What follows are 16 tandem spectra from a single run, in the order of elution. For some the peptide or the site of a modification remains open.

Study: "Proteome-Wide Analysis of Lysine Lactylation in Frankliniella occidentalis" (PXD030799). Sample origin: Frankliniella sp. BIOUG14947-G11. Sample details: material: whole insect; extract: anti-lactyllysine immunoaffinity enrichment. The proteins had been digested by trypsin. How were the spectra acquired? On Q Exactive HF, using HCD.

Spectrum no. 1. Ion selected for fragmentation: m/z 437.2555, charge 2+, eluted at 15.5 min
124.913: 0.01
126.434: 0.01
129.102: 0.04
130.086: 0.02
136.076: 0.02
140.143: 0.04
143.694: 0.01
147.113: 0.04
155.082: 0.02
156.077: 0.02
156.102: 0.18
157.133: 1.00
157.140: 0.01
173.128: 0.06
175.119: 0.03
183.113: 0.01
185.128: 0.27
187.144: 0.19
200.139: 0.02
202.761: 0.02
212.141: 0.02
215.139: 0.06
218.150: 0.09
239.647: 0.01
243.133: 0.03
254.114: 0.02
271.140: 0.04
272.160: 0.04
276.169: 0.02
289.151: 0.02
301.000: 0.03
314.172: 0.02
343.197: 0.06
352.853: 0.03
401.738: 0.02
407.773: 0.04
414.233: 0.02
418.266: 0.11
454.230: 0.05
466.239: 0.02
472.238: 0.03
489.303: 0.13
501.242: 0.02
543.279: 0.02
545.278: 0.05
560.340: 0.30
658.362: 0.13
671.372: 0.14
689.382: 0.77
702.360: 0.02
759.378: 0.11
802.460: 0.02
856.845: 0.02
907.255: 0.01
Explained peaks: 157.133: a2, 689.382: y6, 560.340: y5, 185.128: b2, 671.372: y6-H2O, 489.303: y4, 418.266: y3, 218.150: y2, 215.139: internal IE-CO, 343.197: internal AAK[+72.0211], 129.102: y1-H2O, 147.113: y1, 272.160: y5-NH3++, 472.238: internal EAAK[+72.0211], 243.133: internal IE, 414.233: internal AAK[+72.0211]A, 401.738: y7++, 200.139: y2-H2O, 130.086: y1-NH3, 802.460: y7, 314.172: b3
Proposed peptides:
#1 AIEAAK[+72.0211]AK (0.90)
Calculated monoisotopic mass: 872.4967 Da
Order not fixed by the main ion series: none

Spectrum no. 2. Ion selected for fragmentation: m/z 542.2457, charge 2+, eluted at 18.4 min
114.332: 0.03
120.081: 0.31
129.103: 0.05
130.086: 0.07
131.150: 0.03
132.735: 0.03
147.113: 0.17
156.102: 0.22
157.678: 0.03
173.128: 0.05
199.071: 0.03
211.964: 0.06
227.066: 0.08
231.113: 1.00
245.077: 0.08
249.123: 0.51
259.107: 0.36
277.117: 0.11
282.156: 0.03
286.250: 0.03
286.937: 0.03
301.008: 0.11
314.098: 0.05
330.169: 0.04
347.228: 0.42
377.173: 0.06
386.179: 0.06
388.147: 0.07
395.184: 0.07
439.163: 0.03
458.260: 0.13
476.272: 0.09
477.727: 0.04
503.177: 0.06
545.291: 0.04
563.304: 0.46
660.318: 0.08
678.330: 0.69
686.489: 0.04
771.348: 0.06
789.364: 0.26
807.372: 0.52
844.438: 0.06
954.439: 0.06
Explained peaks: 678.330: y5, 807.372: y6, 249.123: a2, 563.304: y4, 347.228: y2, 259.107: b2-H2O, 120.081: imm F, 789.364: y6-H2O, 147.113: y1, 458.260: y3-H2O, 277.117: b2, 476.272: y3, 245.077: internal ED, 227.066: internal ED-H2O, 660.318: y5-H2O, 395.184: y6-H2O++, 130.086: y1-NH3, 388.147: b3-H2O, 503.177: b4-H2O, 954.439: y7, 129.103: y1-H2O, 330.169: internal EK[+72.0211], 477.727: y7++, 545.291: y4-H2O, 282.156: y4++
Proposed peptides:
#1 EFEDSEK[+72.0211]K (0.90)
Calculated monoisotopic mass: 1082.4768 Da
Order not fixed by the main ion series: none

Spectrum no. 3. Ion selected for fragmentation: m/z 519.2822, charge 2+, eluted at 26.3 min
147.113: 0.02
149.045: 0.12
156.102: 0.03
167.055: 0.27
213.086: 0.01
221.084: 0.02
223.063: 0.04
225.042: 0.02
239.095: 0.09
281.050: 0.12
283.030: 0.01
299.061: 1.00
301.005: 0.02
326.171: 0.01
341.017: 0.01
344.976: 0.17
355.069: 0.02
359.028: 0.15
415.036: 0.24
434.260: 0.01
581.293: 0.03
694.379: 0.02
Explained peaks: 581.293: y4, 694.379: y5, 147.113: y1, 213.086: b2-H2O, 434.260: y3, 326.171: b3-H2O
Proposed peptides:
#1 ETILM[+15.9949]SK[+72.0211]K (0.40)
#2 other (0.60)

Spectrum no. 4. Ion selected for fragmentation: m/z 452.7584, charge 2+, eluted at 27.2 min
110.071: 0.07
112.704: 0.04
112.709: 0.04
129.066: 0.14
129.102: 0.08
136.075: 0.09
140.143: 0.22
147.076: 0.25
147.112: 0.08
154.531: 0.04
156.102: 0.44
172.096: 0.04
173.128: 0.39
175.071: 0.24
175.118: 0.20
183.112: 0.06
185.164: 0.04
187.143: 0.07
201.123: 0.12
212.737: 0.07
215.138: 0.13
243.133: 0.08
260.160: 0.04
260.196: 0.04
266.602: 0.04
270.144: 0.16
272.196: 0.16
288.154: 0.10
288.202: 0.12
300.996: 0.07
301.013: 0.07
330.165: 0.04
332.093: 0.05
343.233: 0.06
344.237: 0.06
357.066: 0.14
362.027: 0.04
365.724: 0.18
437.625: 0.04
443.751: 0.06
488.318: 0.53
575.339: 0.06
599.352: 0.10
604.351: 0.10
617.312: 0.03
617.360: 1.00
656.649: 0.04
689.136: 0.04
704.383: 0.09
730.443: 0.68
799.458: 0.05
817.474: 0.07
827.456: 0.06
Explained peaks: 617.360: y4, 730.443: y5, 488.318: y3, 173.128: internal SL-CO, 147.076: a2, 175.071: b2, 175.118: y1, 365.724: y5++, 270.144: b3-H2O, 215.138: internal LE-CO, 288.202: y2, 201.123: internal SL, 288.154: b3, 599.352: y4-H2O, 243.133: internal LE, 817.474: y6, 183.112: internal SL-H2O, 443.751: prec-H2O++, 799.458: y6-H2O, 260.160: a3, 330.165: internal EK[+72.0211], 617.312: b5
Proposed peptides:
#1 SSLEK[+72.0211]LR (0.90)
Calculated monoisotopic mass: 903.5025 Da
Order not fixed by the main ion series: none

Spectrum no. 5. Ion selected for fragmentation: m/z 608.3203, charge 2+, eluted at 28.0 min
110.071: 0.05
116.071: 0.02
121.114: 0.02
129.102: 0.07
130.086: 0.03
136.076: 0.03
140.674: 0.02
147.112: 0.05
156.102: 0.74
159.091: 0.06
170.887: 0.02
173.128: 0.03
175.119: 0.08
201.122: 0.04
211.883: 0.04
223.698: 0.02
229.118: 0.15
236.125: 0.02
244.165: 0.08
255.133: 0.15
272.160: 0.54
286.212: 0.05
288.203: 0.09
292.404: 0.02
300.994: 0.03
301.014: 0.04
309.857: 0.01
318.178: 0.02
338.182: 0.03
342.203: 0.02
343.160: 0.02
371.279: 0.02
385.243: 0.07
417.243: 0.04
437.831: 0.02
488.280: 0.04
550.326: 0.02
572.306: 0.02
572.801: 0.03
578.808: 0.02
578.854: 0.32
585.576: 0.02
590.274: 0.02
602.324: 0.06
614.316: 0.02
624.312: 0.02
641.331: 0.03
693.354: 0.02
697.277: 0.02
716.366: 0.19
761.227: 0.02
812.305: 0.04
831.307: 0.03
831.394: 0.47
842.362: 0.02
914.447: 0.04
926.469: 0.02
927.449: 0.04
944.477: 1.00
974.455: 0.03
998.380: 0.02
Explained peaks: 944.477: y8, 272.160: b2, 831.394: y7, 716.366: y6, 255.133: b2-NH3, 229.118: internal LD, 288.203: y2, 244.165: a2, 175.119: y1, 385.243: b3, 602.324: y5, 488.280: y4, 927.449: y8-NH3, 417.243: y3, 201.122: internal LD-CO, 572.801: y9++, 926.469: y8-H2O, 343.160: internal LDN, 614.316: b5
Proposed peptides:
#1 AK[+72.0211]LDNNAELR (0.90)
Calculated monoisotopic mass: 1214.6255 Da
Order not fixed by the main ion series: none

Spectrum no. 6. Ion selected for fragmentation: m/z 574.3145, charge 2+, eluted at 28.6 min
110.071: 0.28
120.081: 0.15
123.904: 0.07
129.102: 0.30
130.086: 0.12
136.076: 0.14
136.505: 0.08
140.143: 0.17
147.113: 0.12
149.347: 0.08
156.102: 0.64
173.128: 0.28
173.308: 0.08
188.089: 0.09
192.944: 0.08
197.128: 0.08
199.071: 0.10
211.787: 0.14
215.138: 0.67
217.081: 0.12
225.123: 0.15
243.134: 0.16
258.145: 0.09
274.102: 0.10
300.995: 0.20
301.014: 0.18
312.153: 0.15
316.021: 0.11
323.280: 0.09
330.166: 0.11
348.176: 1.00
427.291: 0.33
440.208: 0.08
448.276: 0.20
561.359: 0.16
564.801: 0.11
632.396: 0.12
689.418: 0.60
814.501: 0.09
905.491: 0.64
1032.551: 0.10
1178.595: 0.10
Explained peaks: 215.138: a2, 905.491: y8, 689.418: y6, 129.102: y1-H2O, 448.276: y3, 243.134: b2, 561.359: y4, 312.153: b3-H2O, 225.123: b2-H2O, 147.113: y1, 130.086: y1-NH3, 632.396: y5, 330.166: b3, 274.102: internal SEG
Proposed peptides:
#1 EISEGALK[+72.0211]TK (0.90)
Calculated monoisotopic mass: 1146.6132 Da
Order not fixed by the main ion series: E1-I2, K8-T9

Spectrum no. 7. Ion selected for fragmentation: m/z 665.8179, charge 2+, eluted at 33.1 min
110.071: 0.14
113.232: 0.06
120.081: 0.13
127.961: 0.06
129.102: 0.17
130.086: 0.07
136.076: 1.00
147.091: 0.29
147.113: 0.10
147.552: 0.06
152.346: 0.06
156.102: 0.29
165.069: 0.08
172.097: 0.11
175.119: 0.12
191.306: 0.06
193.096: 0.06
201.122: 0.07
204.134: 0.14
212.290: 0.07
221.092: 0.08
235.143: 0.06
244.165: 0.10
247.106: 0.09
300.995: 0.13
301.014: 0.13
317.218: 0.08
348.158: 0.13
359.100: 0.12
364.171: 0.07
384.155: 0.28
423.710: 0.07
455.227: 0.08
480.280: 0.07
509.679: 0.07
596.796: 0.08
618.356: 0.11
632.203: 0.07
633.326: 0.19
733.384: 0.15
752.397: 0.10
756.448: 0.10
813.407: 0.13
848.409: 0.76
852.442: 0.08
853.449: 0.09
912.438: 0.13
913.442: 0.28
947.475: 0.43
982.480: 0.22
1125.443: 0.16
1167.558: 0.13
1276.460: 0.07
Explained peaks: 136.076: imm Y, 848.409: y7, 947.475: y8, 384.155: b3, 733.384: y6, 1167.558: y10, 175.119: y1, 618.356: y5, 221.092: b2, 193.096: a2
Proposed peptides:
#1 YGYVDDSGK[+72.0211]VR (0.90)
Calculated monoisotopic mass: 1329.6201 Da
Order not fixed by the main ion series: S7-V10

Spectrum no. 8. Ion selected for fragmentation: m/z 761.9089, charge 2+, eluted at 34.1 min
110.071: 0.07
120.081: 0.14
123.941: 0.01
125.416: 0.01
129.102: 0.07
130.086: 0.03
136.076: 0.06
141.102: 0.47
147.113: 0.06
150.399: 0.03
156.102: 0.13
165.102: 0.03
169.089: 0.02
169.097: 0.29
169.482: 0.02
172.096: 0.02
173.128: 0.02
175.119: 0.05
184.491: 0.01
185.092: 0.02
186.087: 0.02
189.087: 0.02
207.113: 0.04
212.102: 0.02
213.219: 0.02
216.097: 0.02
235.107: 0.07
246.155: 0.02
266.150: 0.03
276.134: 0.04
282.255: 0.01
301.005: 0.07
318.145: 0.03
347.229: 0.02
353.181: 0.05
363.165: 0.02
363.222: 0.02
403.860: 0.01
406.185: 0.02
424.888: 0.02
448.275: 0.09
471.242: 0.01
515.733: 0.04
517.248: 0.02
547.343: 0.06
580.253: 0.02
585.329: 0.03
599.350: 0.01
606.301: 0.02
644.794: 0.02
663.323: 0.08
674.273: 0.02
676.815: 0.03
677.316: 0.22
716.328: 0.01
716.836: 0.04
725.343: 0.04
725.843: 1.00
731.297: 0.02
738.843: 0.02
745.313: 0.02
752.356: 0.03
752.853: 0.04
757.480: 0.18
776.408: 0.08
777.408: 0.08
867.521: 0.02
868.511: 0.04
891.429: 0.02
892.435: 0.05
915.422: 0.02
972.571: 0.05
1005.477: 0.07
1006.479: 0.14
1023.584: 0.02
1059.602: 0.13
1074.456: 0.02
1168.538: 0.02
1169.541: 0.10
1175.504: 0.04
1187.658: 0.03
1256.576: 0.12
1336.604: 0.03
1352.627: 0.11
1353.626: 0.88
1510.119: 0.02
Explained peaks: 757.480: y6, 120.081: imm F, 1059.602: y9, 448.275: y3, 129.102: y1-H2O, 547.343: y4, 147.113: y1, 972.571: y8, 868.511: y7-NH3, 1187.658: y10, 318.145: b3-H2O, 585.329: y10-H2O++, 130.086: y1-NH3, 189.087: b2, 347.229: y2, 867.521: y7-H2O
Proposed peptides:
#1 TSFQSSQPIVTK[+72.0211]K (0.40)
#2 other (0.60)

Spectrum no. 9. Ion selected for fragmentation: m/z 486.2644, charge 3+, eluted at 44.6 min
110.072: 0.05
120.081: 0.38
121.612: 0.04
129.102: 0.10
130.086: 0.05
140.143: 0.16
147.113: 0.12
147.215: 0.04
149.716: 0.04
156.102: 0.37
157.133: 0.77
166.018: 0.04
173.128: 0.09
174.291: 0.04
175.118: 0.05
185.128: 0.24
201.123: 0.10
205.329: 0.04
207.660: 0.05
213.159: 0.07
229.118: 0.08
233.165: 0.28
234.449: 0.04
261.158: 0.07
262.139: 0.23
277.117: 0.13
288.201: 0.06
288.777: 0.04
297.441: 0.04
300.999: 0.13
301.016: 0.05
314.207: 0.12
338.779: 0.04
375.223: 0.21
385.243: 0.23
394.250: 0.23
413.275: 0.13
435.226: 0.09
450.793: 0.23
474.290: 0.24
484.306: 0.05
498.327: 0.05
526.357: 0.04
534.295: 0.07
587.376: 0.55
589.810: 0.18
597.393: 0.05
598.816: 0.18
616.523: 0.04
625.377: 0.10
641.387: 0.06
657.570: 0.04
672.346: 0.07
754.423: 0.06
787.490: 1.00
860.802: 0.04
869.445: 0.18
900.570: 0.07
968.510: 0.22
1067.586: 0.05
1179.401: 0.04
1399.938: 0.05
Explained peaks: 120.081: imm F, 233.165: a2, 968.510: y7, 598.816: y9++, 589.810: y9-H2O++, 869.445: y6, 625.377: y4, 435.226: y6++, 261.158: b2, 672.346: y10++, 534.295: y8++, 754.423: y5, 288.201: y2, 110.072: imm H, 1067.586: y8, 175.118: y1
Proposed peptides:
#1 LFEVVDEHK[+72.0211]LR (0.90)
Calculated monoisotopic mass: 1455.7722 Da
Order not fixed by the main ion series: H8-K9

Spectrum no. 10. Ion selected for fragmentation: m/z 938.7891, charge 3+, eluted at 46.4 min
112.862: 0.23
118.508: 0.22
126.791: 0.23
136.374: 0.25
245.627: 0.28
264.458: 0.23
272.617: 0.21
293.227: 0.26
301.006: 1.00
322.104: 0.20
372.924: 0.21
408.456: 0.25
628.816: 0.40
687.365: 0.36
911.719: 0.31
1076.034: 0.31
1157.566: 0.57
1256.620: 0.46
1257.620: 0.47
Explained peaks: 1157.566: y20++, 1257.620: y12 isotope, 1256.620: y12, 628.816: y12++, 687.365: y6, 1076.034: y19++
Proposed peptides:
#1 VSNAEYAK[+72.0211]VHQQMPAGWGTPIQDSK (0.40)
#2 other (0.60)

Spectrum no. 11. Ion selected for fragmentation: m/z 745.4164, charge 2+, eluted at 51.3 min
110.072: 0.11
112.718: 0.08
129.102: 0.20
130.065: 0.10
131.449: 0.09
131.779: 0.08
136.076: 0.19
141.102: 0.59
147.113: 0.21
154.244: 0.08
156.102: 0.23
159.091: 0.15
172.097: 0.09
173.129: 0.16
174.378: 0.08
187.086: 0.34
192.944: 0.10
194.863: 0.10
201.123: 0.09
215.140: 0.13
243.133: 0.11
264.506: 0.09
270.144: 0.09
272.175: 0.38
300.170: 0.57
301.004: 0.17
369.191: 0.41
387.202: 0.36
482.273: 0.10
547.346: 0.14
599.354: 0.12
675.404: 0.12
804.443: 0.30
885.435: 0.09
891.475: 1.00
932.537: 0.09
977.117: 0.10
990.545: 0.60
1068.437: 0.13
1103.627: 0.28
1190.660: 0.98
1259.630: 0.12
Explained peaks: 891.475: y7, 1190.660: y10, 990.545: y8, 300.170: b2, 369.191: b3-H2O, 272.175: a2, 387.202: b3, 804.443: y6, 1103.627: y9, 147.113: y1, 129.102: y1-H2O, 173.129: internal SL-CO, 159.091: imm W, 547.346: y4, 675.404: y5, 599.354: b5, 482.273: b4-H2O, 201.123: internal SL
Proposed peptides:
#1 LWSLVSEQTK[+72.0211]VK (0.90)
Calculated monoisotopic mass: 1488.8188 Da
Order not fixed by the main ion series: L1-W2, T9-V11

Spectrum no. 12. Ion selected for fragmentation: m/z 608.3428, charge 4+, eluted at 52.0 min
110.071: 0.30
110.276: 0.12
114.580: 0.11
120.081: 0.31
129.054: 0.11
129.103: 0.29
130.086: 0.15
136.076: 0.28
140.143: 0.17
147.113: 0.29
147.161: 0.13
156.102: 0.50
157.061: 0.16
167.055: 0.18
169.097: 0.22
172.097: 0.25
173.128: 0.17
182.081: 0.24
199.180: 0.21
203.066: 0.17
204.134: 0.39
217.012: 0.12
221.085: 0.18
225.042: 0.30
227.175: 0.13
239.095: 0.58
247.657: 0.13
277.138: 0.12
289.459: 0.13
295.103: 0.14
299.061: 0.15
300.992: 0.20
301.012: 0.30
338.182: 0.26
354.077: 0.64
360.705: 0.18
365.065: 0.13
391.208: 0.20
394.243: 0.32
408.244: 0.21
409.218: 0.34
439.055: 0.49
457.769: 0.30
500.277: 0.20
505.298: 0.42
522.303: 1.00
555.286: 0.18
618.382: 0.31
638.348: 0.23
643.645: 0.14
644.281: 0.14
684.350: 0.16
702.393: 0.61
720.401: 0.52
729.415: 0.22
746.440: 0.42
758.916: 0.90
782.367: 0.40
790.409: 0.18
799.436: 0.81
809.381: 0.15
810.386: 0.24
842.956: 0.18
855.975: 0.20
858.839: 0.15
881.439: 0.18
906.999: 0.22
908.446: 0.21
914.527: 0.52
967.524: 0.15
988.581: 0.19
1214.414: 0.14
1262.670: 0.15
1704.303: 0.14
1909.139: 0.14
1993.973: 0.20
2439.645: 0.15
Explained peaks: 522.303: b4, 758.916: b13++, 799.436: y15++, 702.393: b6-H2O, 720.401: b6, 914.527: y9, 746.440: y7, 505.298: y5, 204.134: y2, 409.218: b3, 618.382: y6, 120.081: imm F, 110.071: imm H, 457.769: y9++, 147.113: y1, 129.103: y1-H2O, 338.182: b2, 638.348: b11++, 169.097: internal PA, 729.415: y7-NH3, 906.999: b16++, 408.244: b7-H2O++, 391.208: b3-H2O, 855.975: y16++, 842.956: b15++, 360.705: b6++, 130.086: y1-NH3
Proposed peptides:
#1 HK[+72.0211]ALPTLGFTHLQPAQLTTVGK (0.90)
Calculated monoisotopic mass: 2429.3431 Da
Order not fixed by the main ion series: H1-K2, P5-T6, G8-H11, L12-Q13, P14-A15, T18-V20

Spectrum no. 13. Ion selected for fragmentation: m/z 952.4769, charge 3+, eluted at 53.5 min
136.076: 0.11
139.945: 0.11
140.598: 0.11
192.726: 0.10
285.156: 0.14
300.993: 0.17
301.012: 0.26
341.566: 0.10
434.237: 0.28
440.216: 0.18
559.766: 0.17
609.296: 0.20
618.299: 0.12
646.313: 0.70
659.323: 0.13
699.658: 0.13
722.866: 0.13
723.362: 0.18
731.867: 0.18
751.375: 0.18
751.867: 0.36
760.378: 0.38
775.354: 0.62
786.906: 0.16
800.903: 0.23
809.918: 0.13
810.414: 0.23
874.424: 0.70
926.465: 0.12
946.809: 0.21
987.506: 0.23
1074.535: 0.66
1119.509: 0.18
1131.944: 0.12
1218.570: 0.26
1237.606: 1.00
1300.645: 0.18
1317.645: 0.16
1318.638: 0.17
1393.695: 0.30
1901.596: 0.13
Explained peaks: 1237.606: y11, 646.313: y6, 874.424: y8, 1074.535: y10, 775.354: y7, 760.378: b13++, 751.867: b13-NH3++, 1393.695: y13, 434.237: y4, 1218.570: b10-NH3, 987.506: y9, 800.903: b14-H2O++, 810.414: b14++ isotope, 946.809: prec-NH3+++, 609.296: b10-H2O++, 1119.509: b9-NH3, 440.216: b3-NH3, 723.362: b12-NH3++, 731.867: b12++, 751.375: b13-H2O++, 559.766: b9-H2O++, 1318.638: b11-NH3 isotope, 1317.645: b11-NH3, 285.156: internal VQG, 809.918: b14++, 722.866: b12-H2O++, 659.323: b11-NH3++, 618.299: b10++, 136.076: imm Y
Proposed peptides:
#1 QQK[+72.0211]EELHNGVVQGVYSLVEPDGTTR (0.35)
#2 other (0.65)

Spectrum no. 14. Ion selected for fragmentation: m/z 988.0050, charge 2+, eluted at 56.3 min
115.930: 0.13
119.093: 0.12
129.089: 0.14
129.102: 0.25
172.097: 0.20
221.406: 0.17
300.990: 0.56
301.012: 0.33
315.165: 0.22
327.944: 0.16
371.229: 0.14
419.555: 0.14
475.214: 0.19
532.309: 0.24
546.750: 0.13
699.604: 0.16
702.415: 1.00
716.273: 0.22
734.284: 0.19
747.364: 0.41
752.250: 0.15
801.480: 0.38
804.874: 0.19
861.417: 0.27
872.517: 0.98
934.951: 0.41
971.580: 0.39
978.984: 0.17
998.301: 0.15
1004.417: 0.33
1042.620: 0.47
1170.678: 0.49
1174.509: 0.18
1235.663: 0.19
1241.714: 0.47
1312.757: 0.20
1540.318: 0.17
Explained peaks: 702.415: y6, 872.517: y8, 1170.678: y11, 1042.620: y10, 1241.714: y12, 971.580: y9, 801.480: y7, 1004.417: b10, 129.102: y1-H2O, 532.309: y4, 716.273: b7-H2O, 315.165: y3-NH3, 1312.757: y13, 734.284: b7, 1174.509: b12, 978.984: prec-H2O++, 371.229: internal GLK[+72.0211]
Proposed peptides:
#1 DTSEETAAQAVAVGLK[+72.0211]QGK (0.90)
Calculated monoisotopic mass: 1973.9906 Da
Order not fixed by the main ion series: D1-T6, G14-L15, K16-K19

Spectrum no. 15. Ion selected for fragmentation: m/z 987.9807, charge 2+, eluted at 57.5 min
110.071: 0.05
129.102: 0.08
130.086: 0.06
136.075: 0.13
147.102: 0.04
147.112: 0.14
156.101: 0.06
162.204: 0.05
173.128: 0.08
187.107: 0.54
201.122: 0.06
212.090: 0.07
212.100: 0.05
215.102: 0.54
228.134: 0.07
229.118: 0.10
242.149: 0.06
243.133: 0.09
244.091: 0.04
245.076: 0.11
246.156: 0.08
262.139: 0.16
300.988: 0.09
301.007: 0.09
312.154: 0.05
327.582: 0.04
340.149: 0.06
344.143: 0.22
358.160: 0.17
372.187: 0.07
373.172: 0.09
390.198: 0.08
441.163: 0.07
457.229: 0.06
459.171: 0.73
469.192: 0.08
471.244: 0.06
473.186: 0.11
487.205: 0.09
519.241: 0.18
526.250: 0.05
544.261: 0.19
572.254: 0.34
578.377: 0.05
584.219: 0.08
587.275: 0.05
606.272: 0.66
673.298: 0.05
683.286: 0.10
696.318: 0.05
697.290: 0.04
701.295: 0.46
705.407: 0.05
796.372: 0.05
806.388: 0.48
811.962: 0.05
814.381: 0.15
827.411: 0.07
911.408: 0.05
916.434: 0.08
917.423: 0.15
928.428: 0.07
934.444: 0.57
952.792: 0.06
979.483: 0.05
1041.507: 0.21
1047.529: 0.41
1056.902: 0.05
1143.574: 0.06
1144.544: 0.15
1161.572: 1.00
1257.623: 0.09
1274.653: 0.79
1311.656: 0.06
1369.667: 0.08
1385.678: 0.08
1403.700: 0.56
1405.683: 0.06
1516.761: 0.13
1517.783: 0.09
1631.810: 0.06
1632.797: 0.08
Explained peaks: 1161.572: y9, 1274.653: y10, 459.171: b4, 606.272: y5, 934.444: y7, 1403.700: y11, 215.102: b2, 187.107: a2, 806.388: y6, 701.295: b6, 1047.529: y8, 572.254: b5, 344.143: b3, 1041.507: b9, 544.261: a5, 519.241: y4, 358.160: internal EDL, 262.139: y2, 917.423: y7-NH3, 814.381: b7, 1144.544: y9-NH3, 147.112: y1, 245.076: internal ED, 683.286: b6-H2O, 229.118: internal VE, 1257.623: y10-NH3, 487.205: internal EDLE, 373.172: y3-NH3, 243.133: internal LE, 390.198: y3, 916.434: y7-H2O, 129.102: y1-H2O, 1385.678: y11-H2O, 441.163: b4-H2O, 928.428: b8, 228.134: internal LN, 372.187: y3-H2O, 201.122: internal VE-CO, 1631.810: y13, 457.229: internal VEDL, 130.086: y1-NH3, 340.149: internal EDL-H2O, 471.244: internal DLEL, 242.149: internal LQ, 796.372: b7-H2O, 673.298: a6, 244.091: internal QD
Proposed peptides:
#1 DVEDLELNLQK[+72.0211]SEQDK (0.90)
Calculated monoisotopic mass: 1973.9429 Da
Order not fixed by the main ion series: D1-V2

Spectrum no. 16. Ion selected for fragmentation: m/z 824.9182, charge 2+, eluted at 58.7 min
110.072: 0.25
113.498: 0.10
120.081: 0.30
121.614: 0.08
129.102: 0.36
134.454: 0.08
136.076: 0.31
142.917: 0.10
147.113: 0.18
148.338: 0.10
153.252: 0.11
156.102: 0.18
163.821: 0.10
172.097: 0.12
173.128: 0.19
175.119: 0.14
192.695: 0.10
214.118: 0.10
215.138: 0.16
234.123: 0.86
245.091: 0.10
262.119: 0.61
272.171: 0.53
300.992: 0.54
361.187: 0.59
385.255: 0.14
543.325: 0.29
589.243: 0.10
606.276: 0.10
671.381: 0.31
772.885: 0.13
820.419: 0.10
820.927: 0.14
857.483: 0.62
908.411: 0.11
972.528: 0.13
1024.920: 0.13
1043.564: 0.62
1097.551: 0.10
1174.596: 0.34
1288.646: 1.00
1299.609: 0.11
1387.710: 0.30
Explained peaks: 1288.646: y10, 234.123: a2, 857.483: y7, 1043.564: y8, 262.119: b2, 361.187: b3, 272.171: y2, 1174.596: y9, 671.381: y6, 1387.710: y11, 120.081: imm F, 543.325: y5, 215.138: internal TL, 175.119: y1, 385.255: y3, 245.091: b2-NH3, 589.243: b5-NH3, 606.276: b5, 214.118: internal VN
Proposed peptides:
#1 NFVNMWK[+58.0055]QGTLPR (0.75)
#2 other (0.25)